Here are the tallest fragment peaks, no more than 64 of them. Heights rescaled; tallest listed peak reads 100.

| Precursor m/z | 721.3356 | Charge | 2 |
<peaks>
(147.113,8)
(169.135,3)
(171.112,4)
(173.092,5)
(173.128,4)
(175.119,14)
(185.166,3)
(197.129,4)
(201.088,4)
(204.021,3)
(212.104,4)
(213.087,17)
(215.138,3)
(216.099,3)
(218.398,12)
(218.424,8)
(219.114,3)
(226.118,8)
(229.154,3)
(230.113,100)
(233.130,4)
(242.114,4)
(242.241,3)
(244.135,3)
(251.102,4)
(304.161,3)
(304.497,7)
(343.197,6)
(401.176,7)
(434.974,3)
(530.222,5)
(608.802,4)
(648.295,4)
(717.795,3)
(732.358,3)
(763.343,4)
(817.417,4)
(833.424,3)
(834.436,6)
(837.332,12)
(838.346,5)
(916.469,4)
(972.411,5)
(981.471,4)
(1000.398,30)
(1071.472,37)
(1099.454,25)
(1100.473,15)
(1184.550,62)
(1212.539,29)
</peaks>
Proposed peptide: REDESYGYVLPN
How sure: confident
PTMs: none
Bond coverage: 6 of 11
Source protein: Exosome complex component 10 (EXOSC10, Q01780)
Location: 523-534
Neutral mass: 1440.657 Da
Order not fixed by the main ion series: R1-D3, S5-G7, P11-N12
Annotated peaks:
y2: 230.11
y3: 343.20
b3: 401.18
b4: 530.22
b7: 837.33
b8: 1000.40
b9: 1099.45
b10: 1212.54
y2-H2O: 212.10
y2-NH3: 213.09
a9: 1071.47
a10: 1184.55
int SY: 251.10

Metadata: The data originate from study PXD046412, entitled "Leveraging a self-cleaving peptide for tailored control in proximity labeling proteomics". Species: Homo sapiens. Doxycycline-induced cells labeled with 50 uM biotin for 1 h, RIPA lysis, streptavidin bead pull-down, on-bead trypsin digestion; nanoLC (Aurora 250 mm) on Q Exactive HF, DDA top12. Sample details: material: cells; extract: streptavidin pull-down of biotinylated proteins. Proteolytic enzyme: trypsin. Tandem mass spectra were obtained on Q Exactive HF. Processing: isotope clusters collapsed and converted to charge 1; other peaks left as measured.